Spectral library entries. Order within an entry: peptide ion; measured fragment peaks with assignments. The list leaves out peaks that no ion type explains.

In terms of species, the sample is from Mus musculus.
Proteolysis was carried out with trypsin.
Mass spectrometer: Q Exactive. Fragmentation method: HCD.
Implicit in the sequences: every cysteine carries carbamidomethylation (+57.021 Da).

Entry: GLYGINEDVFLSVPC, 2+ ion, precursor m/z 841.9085
- '120.081': 2 <imm. F>
- '133.043': 1 <imm. C(cam)>
- '136.075': 3 <imm. Y>
- '179.048': 21 <y_1>
- '201.123': 3 <internal LS>
- '244.092': 1 <internal NE>
- '276.101': 100 <y_2>
- '359.121': 1 <internal NED>
- '375.170': 2 <y_3>
- '391.193': 2 <b_4>
- '458.189': 2 <internal NEDV>
- '504.277': 1 <b_5>
- '730.337': 1 <b_7-NH3>
- '747.360': 2 <b_7>
- '862.399': 1 <b_8>
- '943.454': 1 <b_9-H2O>
- '961.469': 2 <b_9>
- '1108.524': 1 <b_10>
How sure: very strong, 99%